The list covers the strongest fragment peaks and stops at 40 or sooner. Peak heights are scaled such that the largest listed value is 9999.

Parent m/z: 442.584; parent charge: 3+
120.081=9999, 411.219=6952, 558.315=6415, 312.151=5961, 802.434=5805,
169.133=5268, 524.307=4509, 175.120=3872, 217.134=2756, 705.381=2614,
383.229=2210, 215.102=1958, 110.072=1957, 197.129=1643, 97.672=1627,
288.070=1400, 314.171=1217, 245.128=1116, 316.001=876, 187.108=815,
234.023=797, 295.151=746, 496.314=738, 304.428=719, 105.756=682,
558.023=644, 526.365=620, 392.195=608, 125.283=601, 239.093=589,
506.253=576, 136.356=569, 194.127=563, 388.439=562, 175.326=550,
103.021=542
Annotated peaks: 110.072 immonium H, 120.081 immonium F, 169.133 a2, 175.120 y1, 187.108 int(VD-CO), 197.129 b2, 215.102 int(VD), 217.134 int(PF-CO), 245.128 int(PF), 295.151 y2-NH3, 312.151 b3, 314.171 int(VDV), 383.229 a4, 392.195 int(PFF), 411.219 b4, 496.314 a5, 524.307 b5, 558.315 y4, 705.381 y5, 802.434 y6
Peptide call: PVDVIPFFVHR 99%
Modified residues: none
Formula: C65H96N16O14
Calculated monoisotopic mass: 1324.7292 Da
Cleavages seen: 7 of 10
Protein match: Uncharacterized protein (LtaPh_0805500, A0A640KEM1)
Species: Leishmania tarentolae
Measured neutral mass: 1324.730 Da
Order taken from the database: P1-V2, F8-H10

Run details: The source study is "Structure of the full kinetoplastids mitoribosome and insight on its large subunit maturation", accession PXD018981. Organisms in this study: Leishmania tarentolae and Trypanosoma cruzi cruzi. Peptides were generated by digestion with trypsin. MS used: Q Exactive.